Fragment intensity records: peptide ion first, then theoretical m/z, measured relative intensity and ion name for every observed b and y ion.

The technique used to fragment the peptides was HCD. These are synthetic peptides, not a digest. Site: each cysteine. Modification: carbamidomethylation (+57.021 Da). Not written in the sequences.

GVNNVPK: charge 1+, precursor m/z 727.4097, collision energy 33
<p m="147.113" h="0.080"/> (y(1))
<p m="157.097" h="0.070"/> (b(2))
<p m="244.166" h="1.000"/> (y(2))
<p m="271.140" h="0.250"/> (b(3))
<p m="343.234" h="0.120"/> (y(3))
<p m="385.183" h="0.980"/> (b(4))
<p m="457.277" h="0.030"/> (y(4))
<p m="484.251" h="0.830"/> (b(5))
<p m="571.320" h="0.080"/> (y(5))
<p m="581.304" h="0.030"/> (b(6))

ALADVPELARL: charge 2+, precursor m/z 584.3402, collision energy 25
<p m="185.128" h="0.190"/> (b(2))
<p m="256.166" h="0.060"/> (b(3))
<p m="288.203" h="0.010"/> (y(2))
<p m="349.713" h="0.070"/> (y(6) 2+)
<p m="371.193" h="0.170"/> (b(4))
<p m="470.261" h="0.200"/> (b(5))
<p m="472.324" h="0.010"/> (y(4))
<p m="492.280" h="0.020"/> (y(9) 2+)
<p m="548.822" h="0.010"/> (y(10) 2+)
<p m="567.314" h="0.020"/> (b(6))
<p m="601.367" h="0.020"/> (y(5))
<p m="698.420" h="1.000"/> (y(6))
<p m="797.488" h="0.100"/> (y(7))
<p m="912.515" h="0.170"/> (y(8))
<p m="983.552" h="0.310"/> (y(9))

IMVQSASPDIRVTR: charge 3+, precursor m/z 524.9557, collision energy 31
<p m="175.119" h="0.030"/> (y(1))
<p m="245.132" h="0.320"/> (b(2))
<p m="322.714" h="0.300"/> (y(5) 2+)
<p m="344.200" h="0.040"/> (b(3))
<p m="428.754" h="0.060"/> (y(7) 2+)
<p m="472.270" h="0.100"/> (y(8) 2+)
<p m="507.788" h="0.160"/> (y(9) 2+)
<p m="551.304" h="0.720"/> (y(10) 2+)
<p m="615.333" h="0.670"/> (y(11) 2+)
<p m="644.420" h="0.060"/> (y(5))
<p m="664.868" h="1.000"/> (y(12) 2+)
<p m="730.388" h="0.230"/> (y(13) 2+)
<p m="856.500" h="0.020"/> (y(7))
<p m="1101.601" h="0.020"/> (y(10))

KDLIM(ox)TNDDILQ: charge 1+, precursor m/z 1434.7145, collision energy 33
<p m="147.076" h="0.070"/> (y(1))
<p m="244.129" h="0.340"/> (b(2))
<p m="260.160" h="0.170"/> (y(2))
<p m="357.213" h="0.350"/> (b(3))
<p m="470.297" h="0.590"/> (b(4))
<p m="617.333" h="0.400"/> (b(5))
<p m="718.380" h="0.320"/> (b(6))
<p m="818.389" h="0.080"/> (y(7))
<p m="832.423" h="0.210"/> (b(7))
<p m="947.450" h="0.620"/> (b(8))
<p m="965.424" h="0.110"/> (y(8))
<p m="1062.477" h="1.000"/> (b(9))
<p m="1175.561" h="0.760"/> (b(10))
<p m="1288.645" h="0.420"/> (b(11))

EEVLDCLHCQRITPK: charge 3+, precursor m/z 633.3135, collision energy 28
<p m="147.113" h="0.023"/> (y(1))
<p m="244.166" h="0.163"/> (y(2))
<p m="259.092" h="0.256"/> (b(2))
<p m="345.213" h="0.035"/> (y(3))
<p m="358.161" h="0.070"/> (b(3))
<p m="451.747" h="0.070"/> (y(7) 2+)
<p m="520.277" h="0.140"/> (y(8) 2+)
<p m="576.819" h="0.081"/> (y(9) 2+)
<p m="656.834" h="0.349"/> (y(10) 2+)
<p m="714.348" h="0.942"/> (y(11) 2+)
<p m="742.457" h="0.012"/> (y(6))
<p m="770.890" h="1.000"/> (y(12) 2+)
<p m="820.424" h="0.604"/> (y(13) 2+)
<p m="876.414" h="0.035"/> (b(14) 2+)
<p m="884.945" h="0.047"/> (y(14) 2+)
<p m="902.488" h="0.047"/> (y(7))
<p m="1039.547" h="0.023"/> (y(8))

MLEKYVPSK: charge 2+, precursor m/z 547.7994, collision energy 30
<p m="147.113" h="0.950"/> (y(1))
<p m="234.145" h="0.130"/> (y(2))
<p m="245.132" h="0.360"/> (b(2))
<p m="331.198" h="1.000"/> (y(3))
<p m="374.174" h="0.070"/> (b(3))
<p m="482.279" h="0.400"/> (y(8) 2+)
<p m="593.329" h="0.120"/> (y(5))
<p m="665.333" h="0.080"/> (b(5))
<p m="721.424" h="0.330"/> (y(6))
<p m="764.401" h="0.480"/> (b(6))
<p m="850.467" h="0.560"/> (y(7))
<p m="948.486" h="0.090"/> (b(8))

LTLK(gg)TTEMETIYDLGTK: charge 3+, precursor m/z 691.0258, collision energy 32
<p m="147.113" h="0.140"/> (y(1))
<p m="215.139" h="0.310"/> (b(2))
<p m="248.160" h="0.070"/> (y(2))
<p m="305.182" h="0.190"/> (y(3))
<p m="348.682" h="0.020"/> (y(6) 2+)
<p m="405.224" h="0.030"/> (y(7) 2+)
<p m="418.266" h="0.370"/> (y(4))
<p m="533.293" h="0.290"/> (y(5))
<p m="570.361" h="0.070"/> (b(4))
<p m="671.409" h="0.040"/> (b(5))
<p m="696.356" h="1.000"/> (y(6))
<p m="809.440" h="0.340"/> (y(7))
<p m="872.427" h="0.060"/> (y(14) 2+)
<p m="901.499" h="0.150"/> (b(7))
<p m="910.488" h="0.510"/> (y(8))
<p m="928.969" h="0.030"/> (y(15) 2+)
<p m="979.493" h="0.040"/> (y(16) 2+)
<p m="1032.539" h="0.080"/> (b(8))
<p m="1039.531" h="0.240"/> (y(9))
<p m="1170.571" h="0.090"/> (y(10))
<p m="1262.630" h="0.050"/> (b(10))
<p m="1299.614" h="0.040"/> (y(11))
<p m="1400.661" h="0.040"/> (y(12))
<p m="1501.709" h="0.070"/> (y(13))

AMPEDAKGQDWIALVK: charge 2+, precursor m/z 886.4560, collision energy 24
<p m="147.113" h="0.040"/> (y(1))
<p m="203.085" h="0.010"/> (b(2))
<p m="246.181" h="0.050"/> (y(2))
<p m="359.265" h="0.040"/> (y(3))
<p m="430.302" h="0.040"/> (y(4))
<p m="614.856" h="0.030"/> (y(11) 2+)
<p m="615.244" h="0.050"/> (b(6))
<p m="672.370" h="0.030"/> (y(12) 2+)
<p m="707.327" h="0.080"/> (b(13) 2+)
<p m="729.466" h="0.040"/> (y(6))
<p m="743.339" h="0.010"/> (b(7))
<p m="763.869" h="0.070"/> (b(14) 2+)
<p m="785.417" h="1.000"/> (y(14) 2+)
<p m="850.937" h="0.040"/> (y(15) 2+)
<p m="1029.573" h="0.150"/> (y(9))
<p m="1043.446" h="0.040"/> (b(10))
<p m="1157.668" h="0.050"/> (y(10))
<p m="1228.705" h="0.030"/> (y(11))
<p m="1342.610" h="0.010"/> (b(12))
<p m="1413.647" h="0.010"/> (b(13))
<p m="1569.827" h="0.030"/> (y(14))

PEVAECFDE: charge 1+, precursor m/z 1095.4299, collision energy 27
<p m="227.103" h="0.600"/> (b(2))
<p m="326.171" h="0.800"/> (b(3))
<p m="397.208" h="0.610"/> (b(4))
<p m="410.156" h="0.150"/> (y(3))
<p m="526.251" h="1.000"/> (b(5))
<p m="570.186" h="0.390"/> (y(4))
<p m="686.281" h="0.670"/> (b(6))
<p m="699.229" h="0.220"/> (y(5))
<p m="770.266" h="0.170"/> (y(6))
<p m="833.350" h="0.380"/> (b(7))
<p m="869.335" h="0.190"/> (y(7))
<p m="948.377" h="0.960"/> (b(8))

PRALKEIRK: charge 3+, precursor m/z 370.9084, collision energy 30
<p m="147.113" h="0.120"/> (y(1))
<p m="208.653" h="0.060"/> (y(3) 2+)
<p m="254.161" h="0.250"/> (b(2))
<p m="273.174" h="0.080"/> (y(4) 2+)
<p m="283.692" h="0.180"/> (b(5) 2+)
<p m="303.214" h="0.100"/> (y(2))
<p m="325.198" h="0.330"/> (b(3))
<p m="337.221" h="0.070"/> (y(5) 2+)
<p m="348.214" h="0.260"/> (b(6) 2+)
<p m="416.298" h="0.560"/> (y(3))
<p m="438.282" h="0.690"/> (b(4))
<p m="482.806" h="0.040"/> (b(8) 2+)
<p m="507.333" h="0.040"/> (y(8) 2+)
<p m="545.341" h="1.000"/> (y(4))
<p m="566.377" h="0.210"/> (b(5))
<p m="673.436" h="0.130"/> (y(5))
<p m="695.420" h="0.060"/> (b(6))